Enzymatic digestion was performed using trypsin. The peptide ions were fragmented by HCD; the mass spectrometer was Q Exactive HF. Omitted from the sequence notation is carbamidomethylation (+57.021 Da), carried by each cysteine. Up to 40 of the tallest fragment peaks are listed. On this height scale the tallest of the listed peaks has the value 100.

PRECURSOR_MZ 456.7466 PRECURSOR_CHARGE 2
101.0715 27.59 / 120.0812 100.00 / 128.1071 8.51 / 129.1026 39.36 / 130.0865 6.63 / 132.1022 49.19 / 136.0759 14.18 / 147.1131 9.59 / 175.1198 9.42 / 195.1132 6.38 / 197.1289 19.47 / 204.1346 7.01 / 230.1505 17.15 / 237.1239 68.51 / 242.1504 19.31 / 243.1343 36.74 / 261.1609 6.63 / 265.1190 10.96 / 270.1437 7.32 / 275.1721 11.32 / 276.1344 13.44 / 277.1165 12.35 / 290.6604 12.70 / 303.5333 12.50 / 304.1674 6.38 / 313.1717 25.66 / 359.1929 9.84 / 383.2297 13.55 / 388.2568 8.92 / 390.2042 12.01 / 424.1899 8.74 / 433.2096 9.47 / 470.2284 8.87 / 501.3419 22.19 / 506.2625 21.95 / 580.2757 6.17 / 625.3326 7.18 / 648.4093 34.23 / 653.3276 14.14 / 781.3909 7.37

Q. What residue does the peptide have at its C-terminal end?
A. L/I, leucine or isoleucine.

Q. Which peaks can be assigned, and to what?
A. 101.0715: immonium Q, 120.0812: immonium F, 132.1022: y1+, 230.1505: b2+, 242.1504: y2-H2O+, 243.1343: y2-NH3+, 359.1929: b3+, 390.2042: y3-NH3+, 424.1899: int EFF, 506.2625: b4+, 625.3326: a5+, 653.3276: b5+, 781.3909: b6+

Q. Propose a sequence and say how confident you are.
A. TKEFFQL [99%]

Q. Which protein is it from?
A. Cysteine desulfurase (KB449_07410, A0ABT6TD93, Cohnella hashimotonis), residues 399 to 405.

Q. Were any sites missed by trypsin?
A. 1 altogether: after K2.